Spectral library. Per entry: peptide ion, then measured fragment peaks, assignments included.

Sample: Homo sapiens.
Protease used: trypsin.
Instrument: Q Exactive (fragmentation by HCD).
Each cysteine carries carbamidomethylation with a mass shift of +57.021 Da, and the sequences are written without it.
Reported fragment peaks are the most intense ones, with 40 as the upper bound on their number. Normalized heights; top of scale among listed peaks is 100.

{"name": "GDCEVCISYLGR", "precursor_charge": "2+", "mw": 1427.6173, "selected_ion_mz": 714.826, "mz": [110.0728,120.0822,129.1037,133.0445,136.0775,147.1151,169.1352,175.1212,197.1318,199.0730,201.1277,232.1445,233.1689,261.1651,272.1266,278.1166,284.1637,290.0840,333.0898,343.1651,345.2310,371.1240,389.1504,427.1190,456.2503,462.1332,498.1577,508.2968,542.1457,595.3263,658.3395,708.4149,749.8629,826.4056,868.4459,927.3829,967.5172,1040.4596,1043.5260,1096.5439], "h": [18,28,21,22,24,17,11,16,18,10,13,15,17,10,15,24,16,20,19,32,11,18,12,24,26,14,22,12,18,47,13,25,11,9,100,16,46,12,13,17], "ann": ["","","","Imm-C(cam)","Imm-Y","","","y1","","","internal IS","y2","","","","","","internal CE","b3","","y3","","","","","b4","","y4","","y5","","y6","","","y7","","y8","","","y9"]}
Match confidence: secure

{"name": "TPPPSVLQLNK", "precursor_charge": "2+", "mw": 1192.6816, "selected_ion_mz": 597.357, "mz": [84.0451,84.0820,86.0975,88.0406,101.0718,110.0727,120.0825,129.1037,130.0666,130.0882,136.0775,147.1149,171.1149,175.1211,185.1662,199.1114,201.1265,230.0786,235.1106,244.1768,274.1223,303.2211,361.2030,432.2442,482.3129,498.3058,533.2892,541.3150,546.8290,579.3209,588.3284,632.3571,662.8344,788.3839,803.4248,804.4200,852.4742,898.5521,923.5599,995.6037], "h": [14,39,100,17,11,28,39,50,12,12,36,31,50,38,24,26,12,35,36,16,11,12,11,21,14,35,40,17,12,11,12,16,28,15,11,13,13,16,16,49], "ann": ["Imm-Q-NH3","Imm-K-NH3","Imm-L/I","","Imm-Q","","","y1-H2O","","y1-NH3","","y1","a2","","","b2","","","","","","","","","","y9++","","","y10++","b6","","","","","","","","y8","","y9"]}
Match confidence: secure

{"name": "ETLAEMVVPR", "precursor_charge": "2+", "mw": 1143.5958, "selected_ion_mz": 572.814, "mz": [84.0456,84.0819,86.0975,101.0723,102.0563,110.0729,120.0823,129.1037,130.0883,136.0773,147.1148,158.0947,173.0949,175.1208,185.0958,186.0914,200.1062,201.1272,213.0894,228.1381,229.1237,231.1001,272.1811,301.1233,312.1642,326.1746,355.1615,371.2487,373.1779,375.2068,426.2009,466.1950,470.3165,473.2051,554.2686,601.3531,657.3100,730.4022,801.4376,914.5229], "h": [8,16,100,12,8,17,42,32,7,29,15,8,11,16,7,7,7,14,16,13,7,8,12,7,7,12,9,7,10,7,9,6,9,7,8,15,8,17,18,6], "ann": ["Imm-E-H2O","","Imm-L/I","","a1","","","","","","","y1-NH3","","y1","","","","","b2-H2O","","","b2","","","","b3-H2O","","","","","","","y4","","","y5","","y6","y7","y8"]}
Match confidence: secure